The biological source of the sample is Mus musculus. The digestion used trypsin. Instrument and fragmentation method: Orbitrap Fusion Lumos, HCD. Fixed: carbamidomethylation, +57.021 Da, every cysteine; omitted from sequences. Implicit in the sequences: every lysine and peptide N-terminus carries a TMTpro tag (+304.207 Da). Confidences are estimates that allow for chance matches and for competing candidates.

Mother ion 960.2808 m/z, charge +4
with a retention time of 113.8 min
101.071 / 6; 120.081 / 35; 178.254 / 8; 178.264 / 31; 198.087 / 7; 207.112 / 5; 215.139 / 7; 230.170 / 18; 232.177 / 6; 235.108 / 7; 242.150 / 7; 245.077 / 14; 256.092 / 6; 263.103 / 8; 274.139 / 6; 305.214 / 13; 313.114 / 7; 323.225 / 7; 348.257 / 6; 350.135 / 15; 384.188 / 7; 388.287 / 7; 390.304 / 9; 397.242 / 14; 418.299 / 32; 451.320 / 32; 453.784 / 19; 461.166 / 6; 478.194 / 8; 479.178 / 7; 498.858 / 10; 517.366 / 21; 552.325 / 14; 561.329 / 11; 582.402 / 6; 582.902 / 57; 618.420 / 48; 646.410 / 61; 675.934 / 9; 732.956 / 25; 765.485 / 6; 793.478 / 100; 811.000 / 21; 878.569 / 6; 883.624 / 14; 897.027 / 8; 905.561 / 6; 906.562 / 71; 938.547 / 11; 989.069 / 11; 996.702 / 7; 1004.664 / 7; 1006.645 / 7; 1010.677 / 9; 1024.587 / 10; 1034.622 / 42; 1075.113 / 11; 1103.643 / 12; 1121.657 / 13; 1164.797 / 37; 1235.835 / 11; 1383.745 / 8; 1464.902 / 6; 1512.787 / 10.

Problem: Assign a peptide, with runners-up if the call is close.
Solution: IVEFLQSFDEITAM(ox)TGDGVNDAPALKK
Confidence: 0.99

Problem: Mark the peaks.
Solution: 101.071 -> imm. Q | 120.081 -> imm. F | 207.112 -> internal SF-CO | 215.139 -> internal IT | 235.108 -> internal SF | 242.150 -> internal LQ | 245.077 -> internal DE | 263.103 -> internal FD | 305.214 -> whole tag | 350.135 -> internal SFD | 390.304 -> a1 | 418.299 -> b1 | 451.320 -> y1 | 478.194 -> internal QSFD | 479.178 -> internal SFDE | 498.858 -> y3^2+ | 517.366 -> b2 | 582.902 -> y5^2+ | 618.420 -> y6^2+ | 646.410 -> b3 | 675.934 -> y7^2+ | 732.956 -> y8^2+ | 765.485 -> a4 | 793.478 -> b4 | 811.000 -> y10^2+ | 878.569 -> a5 | 883.624 -> y2 | 897.027 -> y12^2+ | 906.562 -> b5 | 938.547 -> y13-H2O^2+ | 996.702 -> y3 | 1034.622 -> b6 | 1103.643 -> b7-H2O | 1121.657 -> b7 | 1164.797 -> y5 | 1235.835 -> y6 | 1383.745 -> b9 | 1464.902 -> y8 | 1512.787 -> b10

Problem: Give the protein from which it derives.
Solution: Sarcoplasmic/endoplasmic reticulum calcium ATPase 2 (Atp2a2, O55143), residues 686 to 712.

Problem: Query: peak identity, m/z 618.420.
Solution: m/z 618.420 corresponds to y6^2+, i.e. the last 6 residues (APALKK), charge 2+.

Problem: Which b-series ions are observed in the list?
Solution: b1, b2, b3, b4, b5, b6, b7, b9 and b10.